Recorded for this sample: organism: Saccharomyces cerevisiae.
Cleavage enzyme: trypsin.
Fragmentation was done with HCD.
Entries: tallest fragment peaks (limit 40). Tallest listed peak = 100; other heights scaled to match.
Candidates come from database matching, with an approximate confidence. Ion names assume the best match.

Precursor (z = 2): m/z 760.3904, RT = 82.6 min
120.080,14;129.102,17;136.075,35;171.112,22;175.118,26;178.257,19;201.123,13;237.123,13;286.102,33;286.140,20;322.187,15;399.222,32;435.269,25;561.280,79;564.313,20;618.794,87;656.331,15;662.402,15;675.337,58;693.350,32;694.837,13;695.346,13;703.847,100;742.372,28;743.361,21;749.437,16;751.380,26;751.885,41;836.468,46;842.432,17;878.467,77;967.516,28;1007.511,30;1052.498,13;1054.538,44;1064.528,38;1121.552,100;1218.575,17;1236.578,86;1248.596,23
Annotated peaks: 120.080 = immonium F | 171.112 = b2 | 175.118 = y1 | 286.140 = int GID | 322.187 = y2 | 399.222 = b4 | 435.269 = y3 | 561.280 = y10²⁺ | 564.313 = y4 | 618.794 = y11²⁺ | 675.337 = y12²⁺ | 693.350 = y5 | 694.837 = y13-H2O²⁺ | 703.847 = y13²⁺ | 751.380 = parent-H2O²⁺ | 751.885 = parent-H2O²⁺ iso1 | 878.467 = y7 | 1007.511 = y8 | 1064.528 = y9 | 1121.552 = y10 | 1218.575 = y11-H2O | 1236.578 = y11
Peptide matches:
  LGIDGGEGKEELFR: near certain
Mods: none | Formula: C66H106N18O23 | Calculated monoisotopic mass: 1518.7678 Da | Matched intensity: 70% | Backbone bonds with an ion: 12 of 13 | Precursor neutral mass: 1518.766 Da | Order not shown by the fragments: G8-K9